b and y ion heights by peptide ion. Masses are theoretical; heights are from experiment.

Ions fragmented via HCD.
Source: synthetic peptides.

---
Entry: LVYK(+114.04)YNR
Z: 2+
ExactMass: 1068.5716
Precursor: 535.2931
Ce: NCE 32
mz: [956.495,895.467,857.426,694.363,478.751,452.225,429.217,289.162,213.160,175.119]
height: [10,13,100,28,4,22,35,7,18,8]
ion: ["y6","b6","y5","y4","y6^2","y3","y5^2","y2","b2","y1"]

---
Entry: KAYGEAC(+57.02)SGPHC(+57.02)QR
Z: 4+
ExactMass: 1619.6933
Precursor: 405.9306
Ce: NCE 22
mz: [841.373,754.341,697.320,629.756,620.304,600.267,549.267,536.724,501.206,474.528,463.208,421.190,420.224,377.674,363.203,358.152,349.164,334.473,310.656,303.178,300.637,281.129,275.137,200.139]
height: [2,4,2,4,16,5,38,49,83,2,8,100,19,18,6,12,13,14,4,2,3,2,3,4]
ion: ["y7","y6","y5","y11^2","b6","y4","b5","y9^2","y8^2","y12^3","y3","y7^2","b4","y6^2","b3","y9^3","y5^2","y8^3","b6^2","y2","y4^2","y7^3","b5^2","b2"]

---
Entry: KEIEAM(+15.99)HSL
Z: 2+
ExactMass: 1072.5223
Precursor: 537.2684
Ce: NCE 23
mz: [945.435,855.403,816.392,718.344,703.308,574.265,571.309,503.228,500.271,471.721,428.205,371.229,356.193,258.145,219.134,110.071]
height: [33,16,30,10,14,16,5,8,10,100,38,11,16,8,21,3]
ion: ["y8","b7","y7","b6","y6","y5","b5","y4","b4","b8^2","b7^2","b3","y3","b2","y2","imm. H"]

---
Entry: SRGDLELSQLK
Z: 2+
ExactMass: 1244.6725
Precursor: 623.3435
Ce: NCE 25
mz: [1099.574,1002.547,986.490,858.432,830.498,771.400,717.414,658.315,588.372,550.291,529.273,493.749,475.287,429.719,416.189,388.255,386.203,260.197,244.140,147.113]
height: [69,16,100,28,36,43,7,67,45,22,8,19,29,10,46,15,19,64,12,69]
ion: ["b10","y9","b9","b8","y7","b7","y6","b6","y5","b10^2","b5","b9^2","y4","b8^2","b4","y3","b7^2","y2","b2","y1"]

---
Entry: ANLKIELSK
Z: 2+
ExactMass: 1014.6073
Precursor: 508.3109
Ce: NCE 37
mz: [944.578,869.509,830.535,782.477,717.451,669.393,589.356,540.350,476.271,472.792,427.266,415.771,359.229,347.229,299.171,234.145,186.087,147.113]
height: [2,1,22,4,53,18,59,12,30,14,4,10,8,29,15,53,100,36]
ion: ["y8","b8","y7","b7","y6","b6","y5","b5","y4","y8^2","b4","y7^2","y6^2","y3","b3","y2","b2","y1"]

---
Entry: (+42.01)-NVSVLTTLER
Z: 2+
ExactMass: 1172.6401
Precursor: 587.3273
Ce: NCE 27
mz: [1017.594,918.525,831.493,732.425,656.361,619.341,555.314,518.293,509.301,459.766,442.230,417.246,416.250,343.161,304.162,256.129,175.119]
height: [3,59,33,100,3,55,13,21,7,2,19,9,2,20,8,33,6]
ion: ["y9","y8","y7","y6","b6","y5","b5","y4","y9^2","y8^2","b4","y3","y7^2","b3","y2","b2","y1"]

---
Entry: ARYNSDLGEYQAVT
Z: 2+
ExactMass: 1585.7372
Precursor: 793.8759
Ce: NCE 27
mz: [1467.686,1368.618,1297.581,1169.522,1006.459,877.416,820.395,734.347,707.311,684.813,649.294,592.284,585.265,581.293,505.252,503.733,439.212,418.230,410.701,391.209,290.171,228.146,219.134,120.066]
height: [1,40,20,28,86,14,30,5,23,100,44,6,32,2,7,24,4,5,2,2,4,5,25,6]
ion: ["b13","b12","b11","b10","b9","b8","b7","b13^2","b6","b12^2","b11^2","b5","b10^2","y5","b4","b9^2","b8^2","y4","b7^2","b3","y3","b2","y2","y1"]

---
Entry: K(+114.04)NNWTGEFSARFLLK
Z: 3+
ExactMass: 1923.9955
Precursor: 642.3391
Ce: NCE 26
mz: [1167.652,981.588,944.422,889.952,841.936,834.520,833.410,784.915,776.868,758.358,747.488,727.893,657.310,634.854,584.330,555.819,491.298,472.715,471.231,417.763,357.188,260.197,147.113]
height: [5,8,11,42,53,5,38,100,15,4,5,44,9,56,7,6,19,4,10,4,17,13,34]
ion: ["y10","y8","b7","b14^2","y14^2","y7","b13^2","y13^2","b12^2","b5","y6","y12^2","b4","y11^2","y10^2","y9^2","y8^2","b7^2","b3","y7^2","b2","y2","y1"]

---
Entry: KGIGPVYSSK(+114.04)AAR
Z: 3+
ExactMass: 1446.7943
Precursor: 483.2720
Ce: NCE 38
mz: [995.527,896.458,889.478,802.446,733.395,715.414,646.363,559.331,552.350,546.793,453.282,356.229,323.685,317.193,299.208,280.169,246.156,186.124,175.119]
height: [8,43,4,6,100,20,73,34,75,4,22,59,7,50,10,4,18,6,41]
ion: ["y8","y7","b9","b8","y6","b7","y5","y4","b6","y9^2","b5","b4","y5^2","y3","b3","y4^2","y2","b2","y1"]

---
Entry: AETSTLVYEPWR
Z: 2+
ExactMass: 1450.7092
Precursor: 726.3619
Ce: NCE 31
mz: [1251.637,1150.589,1063.557,962.509,849.425,750.357,603.298,587.294,490.214,458.251,389.167,361.198,302.135,201.087,175.119]
height: [24,26,32,55,97,100,4,24,2,52,1,2,15,41,12]
ion: ["y10","y9","y8","y7","y6","y5","b6","y4","b5","y3","b4","y2","b3","b2","y1"]

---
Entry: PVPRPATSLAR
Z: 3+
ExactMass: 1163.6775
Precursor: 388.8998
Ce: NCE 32
mz: [715.410,618.372,547.320,534.320,484.785,446.272,436.259,358.208,246.156,197.128,175.119]
height: [32,2,2,17,100,2,3,2,1,6,11]
ion: ["y7","b6","y5","y10^2","y9^2","y4","y8^2","y7^2","y2","b2","y1"]

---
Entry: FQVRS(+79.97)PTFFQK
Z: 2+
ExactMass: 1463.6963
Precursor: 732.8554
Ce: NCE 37
mz: [1190.539,1043.471,767.409,698.302,569.308,531.304,422.240,375.203,276.134,275.171,147.113]
height: [27,30,24,36,16,48,60,12,100,40,96]
ion: ["b9","b8","y6","b5","y4","b4","y3","b3","b2","y2","y1"]

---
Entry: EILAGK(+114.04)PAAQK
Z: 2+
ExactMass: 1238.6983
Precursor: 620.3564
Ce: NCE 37
mz: [997.579,884.495,813.458,756.436,514.298,442.751,417.246,378.722,356.218,346.208,275.171,243.134,147.113]
height: [13,26,24,8,100,2,5,1,7,12,6,35,5]
ion: ["y9","y8","y7","y6","y5","y8^2","y4","y6^2","b3","y3","y2","b2","y1"]